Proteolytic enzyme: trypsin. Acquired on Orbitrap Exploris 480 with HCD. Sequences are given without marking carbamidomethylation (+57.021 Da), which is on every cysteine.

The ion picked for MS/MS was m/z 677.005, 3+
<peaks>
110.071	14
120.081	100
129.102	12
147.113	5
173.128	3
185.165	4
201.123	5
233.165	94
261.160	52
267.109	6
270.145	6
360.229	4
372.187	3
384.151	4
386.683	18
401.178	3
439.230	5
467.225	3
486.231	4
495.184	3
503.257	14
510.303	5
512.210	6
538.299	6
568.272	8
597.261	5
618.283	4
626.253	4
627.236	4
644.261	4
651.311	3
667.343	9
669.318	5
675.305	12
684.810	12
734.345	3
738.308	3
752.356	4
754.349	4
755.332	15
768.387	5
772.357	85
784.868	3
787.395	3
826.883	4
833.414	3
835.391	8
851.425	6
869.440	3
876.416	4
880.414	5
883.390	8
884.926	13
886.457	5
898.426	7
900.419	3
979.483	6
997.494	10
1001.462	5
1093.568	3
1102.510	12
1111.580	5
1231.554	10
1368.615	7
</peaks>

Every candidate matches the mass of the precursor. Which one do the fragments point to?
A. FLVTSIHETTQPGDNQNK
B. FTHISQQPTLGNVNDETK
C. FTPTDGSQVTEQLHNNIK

A, FLVTSIHETTQPGDNQNK.

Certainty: secure, 99%
Explained peaks: 120.081 imm(F) | 233.165 a2+ | 772.357 y7+ | 261.160 b2+ | 386.683 y7++ | 755.332 y7-NH3+ | 503.257 y4+ | 110.071 imm(H) | 884.926 b16++ | 1102.510 y10+ | 129.102 y1-H2O+ | 675.305 y6+ | 684.810 y12++ | 1231.554 y11+ | 835.391 y15++ | 883.390 y8-NH3+ | 1368.615 y12+ | 267.109 internal HE | 512.210 internal PGDNQ | 147.113 y1+ | 1001.462 y9+ | 439.230 internal TSIH | 201.123 internal VT | 1111.580 b10-H2O+ | 876.416 b16-NH3++ | 754.349 y7-H2O+ | 486.231 y4-NH3+ | 384.151 internal PGDN | 626.253 internal PGDNQN | 618.283 y5+ | 360.229 b3+ | 826.883 y15-NH3++ | 467.225 internal SIHE | 372.187 y3-NH3+ | 173.128 internal VT-CO | 784.868 y14++ | 900.419 y8+